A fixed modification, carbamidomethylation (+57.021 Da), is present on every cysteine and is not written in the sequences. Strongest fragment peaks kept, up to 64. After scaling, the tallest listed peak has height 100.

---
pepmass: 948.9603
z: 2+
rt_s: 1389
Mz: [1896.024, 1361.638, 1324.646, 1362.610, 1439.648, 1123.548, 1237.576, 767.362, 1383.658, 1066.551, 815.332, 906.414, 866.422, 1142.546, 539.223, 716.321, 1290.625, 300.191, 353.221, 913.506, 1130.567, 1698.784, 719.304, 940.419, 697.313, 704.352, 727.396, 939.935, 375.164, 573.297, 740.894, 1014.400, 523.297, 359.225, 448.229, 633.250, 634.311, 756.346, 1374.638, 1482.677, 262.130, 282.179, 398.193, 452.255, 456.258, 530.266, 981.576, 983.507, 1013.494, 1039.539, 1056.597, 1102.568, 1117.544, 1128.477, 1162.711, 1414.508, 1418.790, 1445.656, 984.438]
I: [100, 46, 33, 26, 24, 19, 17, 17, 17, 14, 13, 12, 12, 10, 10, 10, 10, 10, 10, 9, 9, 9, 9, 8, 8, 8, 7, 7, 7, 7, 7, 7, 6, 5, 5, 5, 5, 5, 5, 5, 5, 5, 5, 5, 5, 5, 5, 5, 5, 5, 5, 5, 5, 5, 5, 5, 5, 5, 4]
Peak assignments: y4+ (452.255), y5+ (523.297), y7+ (767.362), y8+ (866.422), y10+ (1066.551), y11+ (1123.548), y12+ (1237.576), y13+ (1324.646), y14+ (1439.648), y17+ (1698.784), b3+ (300.191), b6+ (573.297), b12+ (1130.567), b14+ (1374.638), b15+ (1445.656), y6-H2O+ (634.311), b3-H2O+ (282.179), b4-H2O+ (353.221), b8-H2O+ (756.346), b11-H2O+ (1013.494), a12+ (1102.568), prec-H2O++ (939.935), prec-NH3++ (940.419)
Proposed peptide: VVTASDSNGTVVDEAGFTK (99%)
Mods: none | Formula: C80H129N21O32 | Share of listed intensity explained: 37% | Bond coverage: 11 of 18 | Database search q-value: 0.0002 | Observed mass: 1895.906 Da

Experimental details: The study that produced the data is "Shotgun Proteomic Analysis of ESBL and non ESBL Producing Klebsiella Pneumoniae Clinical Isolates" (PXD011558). Sampled organism(s): Klebsiella pneumoniae subsp. pneumoniae KP5-1. Digestion was done with trypsin. The instrument in this experiment was TripleTOF 5600.